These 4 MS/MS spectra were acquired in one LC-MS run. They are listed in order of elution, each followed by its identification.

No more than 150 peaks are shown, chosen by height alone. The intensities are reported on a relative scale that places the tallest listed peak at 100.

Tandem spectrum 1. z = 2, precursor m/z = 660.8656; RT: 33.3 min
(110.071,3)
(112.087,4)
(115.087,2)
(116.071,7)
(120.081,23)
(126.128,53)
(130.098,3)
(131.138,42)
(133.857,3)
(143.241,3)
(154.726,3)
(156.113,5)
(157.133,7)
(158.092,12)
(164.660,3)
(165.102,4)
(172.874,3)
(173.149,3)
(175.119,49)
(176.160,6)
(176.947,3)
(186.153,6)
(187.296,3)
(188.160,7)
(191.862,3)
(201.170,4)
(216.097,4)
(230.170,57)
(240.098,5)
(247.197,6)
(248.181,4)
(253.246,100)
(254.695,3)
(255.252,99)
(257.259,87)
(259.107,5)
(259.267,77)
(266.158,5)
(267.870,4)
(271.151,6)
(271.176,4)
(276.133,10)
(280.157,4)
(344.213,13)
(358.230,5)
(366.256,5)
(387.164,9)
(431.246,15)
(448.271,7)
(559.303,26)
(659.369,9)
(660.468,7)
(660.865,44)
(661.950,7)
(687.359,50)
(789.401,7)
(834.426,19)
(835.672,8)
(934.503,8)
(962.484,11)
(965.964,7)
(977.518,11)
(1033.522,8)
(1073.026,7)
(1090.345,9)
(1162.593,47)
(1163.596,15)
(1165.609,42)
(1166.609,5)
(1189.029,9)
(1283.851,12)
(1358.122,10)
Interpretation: (+229.16)-NSQQFQALR
Confidence: secure
Fragment matches: 175.119: y(1) | 977.518: y(8) | 344.213: b(1) | 431.246: b(2) | 559.303: b(3) | 687.359: b(4) | 834.426: b(5) | 962.484: b(6) | 1033.522: b(7) | 158.092: y(1)-NH3 | 271.176: y(2)-NH3 | 659.369: a(4) | 660.865: parent^2 | 112.087: immonium R-NH3 | 120.081: immonium F | 230.170: cleaved tag | 126.128: reporter ion | 131.138: reporter ion

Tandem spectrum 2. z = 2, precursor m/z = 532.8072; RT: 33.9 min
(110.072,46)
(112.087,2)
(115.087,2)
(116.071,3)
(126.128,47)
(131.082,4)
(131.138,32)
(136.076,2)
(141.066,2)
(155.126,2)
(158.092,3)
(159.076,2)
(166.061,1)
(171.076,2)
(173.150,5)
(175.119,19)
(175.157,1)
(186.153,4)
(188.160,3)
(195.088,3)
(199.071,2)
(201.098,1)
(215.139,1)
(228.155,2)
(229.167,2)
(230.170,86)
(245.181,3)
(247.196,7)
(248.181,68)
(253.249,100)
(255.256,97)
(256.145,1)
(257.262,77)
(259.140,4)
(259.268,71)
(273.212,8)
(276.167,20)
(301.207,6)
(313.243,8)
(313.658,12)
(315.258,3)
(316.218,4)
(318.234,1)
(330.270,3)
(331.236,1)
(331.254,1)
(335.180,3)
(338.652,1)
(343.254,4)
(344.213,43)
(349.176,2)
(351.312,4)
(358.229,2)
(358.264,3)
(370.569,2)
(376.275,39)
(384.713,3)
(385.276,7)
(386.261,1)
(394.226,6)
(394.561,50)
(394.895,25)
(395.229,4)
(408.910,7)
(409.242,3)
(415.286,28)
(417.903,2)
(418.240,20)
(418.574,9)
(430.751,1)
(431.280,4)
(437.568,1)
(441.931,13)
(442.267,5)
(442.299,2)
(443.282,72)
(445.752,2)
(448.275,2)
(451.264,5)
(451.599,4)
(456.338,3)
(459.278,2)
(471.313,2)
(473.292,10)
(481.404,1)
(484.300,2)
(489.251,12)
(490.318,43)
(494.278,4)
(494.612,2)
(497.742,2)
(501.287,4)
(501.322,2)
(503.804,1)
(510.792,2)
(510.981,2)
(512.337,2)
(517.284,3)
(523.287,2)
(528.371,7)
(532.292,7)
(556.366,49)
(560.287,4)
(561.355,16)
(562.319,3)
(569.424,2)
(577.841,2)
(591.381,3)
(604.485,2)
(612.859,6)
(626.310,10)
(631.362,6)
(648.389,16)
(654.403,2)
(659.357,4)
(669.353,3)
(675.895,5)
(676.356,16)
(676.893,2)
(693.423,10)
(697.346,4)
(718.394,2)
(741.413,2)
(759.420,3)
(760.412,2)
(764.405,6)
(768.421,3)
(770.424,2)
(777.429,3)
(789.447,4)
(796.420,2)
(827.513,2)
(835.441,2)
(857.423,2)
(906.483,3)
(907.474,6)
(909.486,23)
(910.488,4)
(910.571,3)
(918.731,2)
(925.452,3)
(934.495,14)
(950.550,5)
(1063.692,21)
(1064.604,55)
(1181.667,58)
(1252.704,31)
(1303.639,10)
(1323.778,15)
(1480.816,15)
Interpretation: (+229.16)-AFGGNITR
Confidence: probable
Fragment matches: 175.119: y(1) | 276.167: y(2) | 764.405: y(7) | 301.207: b(1) | 448.275: b(2) | 562.319: b(4) | 676.356: b(5) | 789.447: b(6) | 158.092: y(1)-NH3 | 259.140: y(2)-NH3 | 273.212: a(1) | 1064.604: parent | 112.087: immonium R-NH3 | 230.170: cleaved tag | 126.128: reporter ion | 131.138: reporter ion

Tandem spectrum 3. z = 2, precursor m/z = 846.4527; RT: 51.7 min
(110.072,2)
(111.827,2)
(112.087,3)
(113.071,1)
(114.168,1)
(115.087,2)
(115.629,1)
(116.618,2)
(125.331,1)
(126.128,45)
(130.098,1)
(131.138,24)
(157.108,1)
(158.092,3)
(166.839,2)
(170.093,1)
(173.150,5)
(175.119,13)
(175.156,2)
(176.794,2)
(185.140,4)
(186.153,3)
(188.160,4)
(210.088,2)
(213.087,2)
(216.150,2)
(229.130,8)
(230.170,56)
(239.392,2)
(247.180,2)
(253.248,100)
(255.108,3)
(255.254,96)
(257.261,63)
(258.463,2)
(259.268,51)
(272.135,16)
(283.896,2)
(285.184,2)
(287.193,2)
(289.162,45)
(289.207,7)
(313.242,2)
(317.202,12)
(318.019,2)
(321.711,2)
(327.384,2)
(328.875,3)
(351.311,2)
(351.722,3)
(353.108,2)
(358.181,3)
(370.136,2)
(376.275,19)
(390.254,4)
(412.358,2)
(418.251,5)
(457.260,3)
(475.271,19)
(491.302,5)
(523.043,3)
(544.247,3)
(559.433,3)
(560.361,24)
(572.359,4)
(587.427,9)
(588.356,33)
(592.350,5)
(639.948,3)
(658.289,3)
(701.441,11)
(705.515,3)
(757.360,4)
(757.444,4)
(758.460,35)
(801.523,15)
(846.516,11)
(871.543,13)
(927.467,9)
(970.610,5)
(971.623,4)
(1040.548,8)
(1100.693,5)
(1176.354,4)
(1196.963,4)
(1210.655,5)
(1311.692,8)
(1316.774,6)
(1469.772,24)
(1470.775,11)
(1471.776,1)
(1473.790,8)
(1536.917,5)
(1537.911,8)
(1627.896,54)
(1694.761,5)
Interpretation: (+229.16)-STGIIGIVNGM(+15.99)DNR
Confidence: secure
Fragment matches: 175.119: y(1) | 289.162: y(2) | 317.202: b(1) | 418.251: b(2) | 475.271: b(3) | 588.356: b(4) | 701.441: b(5) | 758.460: b(6) | 871.543: b(7) | 970.610: b(8) | 157.108: y(1)-H2O | 158.092: y(1)-NH3 | 272.135: y(2)-NH3 | 544.247: y(5)-CH4SO | 658.289: y(6)-CH4SO | 757.360: y(7)-CH4SO | 927.467: y(9)-CH4SO | 1040.548: y(10)-CH4SO | 1210.655: y(12)-CH4SO | 1311.692: y(13)-CH4SO | 457.260: b(3)-H2O | 289.207: a(1) | 390.254: a(2) | 560.361: a(4) | 112.087: immonium R-NH3 | 230.170: cleaved tag | 126.128: reporter ion | 131.138: reporter ion

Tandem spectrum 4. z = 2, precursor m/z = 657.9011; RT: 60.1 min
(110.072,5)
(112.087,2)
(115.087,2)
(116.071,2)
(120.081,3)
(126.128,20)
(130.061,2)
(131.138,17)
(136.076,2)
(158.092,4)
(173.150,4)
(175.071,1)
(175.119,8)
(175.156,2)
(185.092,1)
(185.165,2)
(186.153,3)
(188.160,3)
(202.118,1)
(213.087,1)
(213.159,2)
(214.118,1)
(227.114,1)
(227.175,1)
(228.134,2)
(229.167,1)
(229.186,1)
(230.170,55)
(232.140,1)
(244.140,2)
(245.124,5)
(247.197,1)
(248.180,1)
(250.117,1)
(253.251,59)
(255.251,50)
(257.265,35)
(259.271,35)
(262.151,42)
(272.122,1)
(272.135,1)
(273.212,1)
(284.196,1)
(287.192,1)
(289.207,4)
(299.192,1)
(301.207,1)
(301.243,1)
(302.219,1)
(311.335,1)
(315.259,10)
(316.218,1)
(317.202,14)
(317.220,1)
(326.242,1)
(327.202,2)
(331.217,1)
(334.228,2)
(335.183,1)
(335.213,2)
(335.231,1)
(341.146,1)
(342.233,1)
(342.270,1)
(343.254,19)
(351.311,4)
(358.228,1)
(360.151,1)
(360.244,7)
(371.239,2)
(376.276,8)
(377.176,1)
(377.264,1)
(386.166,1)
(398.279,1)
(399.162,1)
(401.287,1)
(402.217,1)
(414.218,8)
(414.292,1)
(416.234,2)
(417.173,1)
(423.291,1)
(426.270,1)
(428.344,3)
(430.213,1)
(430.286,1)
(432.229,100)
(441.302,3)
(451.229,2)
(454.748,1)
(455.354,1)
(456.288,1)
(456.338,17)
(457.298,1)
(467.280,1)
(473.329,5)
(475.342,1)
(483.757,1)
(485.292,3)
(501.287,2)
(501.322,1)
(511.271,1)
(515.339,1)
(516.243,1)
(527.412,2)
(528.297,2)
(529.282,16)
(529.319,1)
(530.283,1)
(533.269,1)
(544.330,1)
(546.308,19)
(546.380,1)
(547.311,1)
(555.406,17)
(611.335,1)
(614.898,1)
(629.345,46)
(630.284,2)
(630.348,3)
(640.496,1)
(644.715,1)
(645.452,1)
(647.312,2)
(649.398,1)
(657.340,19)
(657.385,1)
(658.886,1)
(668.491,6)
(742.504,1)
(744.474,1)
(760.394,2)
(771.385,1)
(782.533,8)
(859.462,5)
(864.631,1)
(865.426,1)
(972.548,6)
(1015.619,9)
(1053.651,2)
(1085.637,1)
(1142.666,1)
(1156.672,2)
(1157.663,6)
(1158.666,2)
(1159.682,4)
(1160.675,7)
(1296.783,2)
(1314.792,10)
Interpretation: (+229.16)-LIVINVGDSR
Confidence: secure
Fragment matches: 175.119: y(1) | 262.151: y(2) | 377.176: y(3) | 533.269: y(5) | 647.312: y(6) | 760.394: y(7) | 859.462: y(8) | 972.548: y(9) | 343.254: b(1) | 456.338: b(2) | 555.406: b(3) | 668.491: b(4) | 782.533: b(5) | 1053.651: b(8) | 158.092: y(1)-NH3 | 244.140: y(2)-H2O | 245.124: y(2)-NH3 | 360.151: y(3)-NH3 | 417.173: y(4)-NH3 | 516.243: y(5)-NH3 | 630.284: y(6)-NH3 | 315.259: a(1) | 428.344: a(2) | 527.412: a(3) | 640.496: a(4) | 1314.792: parent | 272.122: internal-VGD | 326.242: internal-IVI | 327.202: internal-VIN | 386.166: internal-NVGD | 426.270: internal-VINV | 112.087: immonium R-NH3 | 230.170: cleaved tag | 126.128: reporter ion | 131.138: reporter ion

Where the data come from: Material from Lathyrus oleraceus subsp. oleraceus was analysed. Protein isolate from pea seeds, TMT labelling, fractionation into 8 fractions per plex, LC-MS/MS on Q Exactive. Sample conditions: material: seed protein isolate. Proteolysis was carried out with trypsin. Instrument of acquisition: Q Exactive.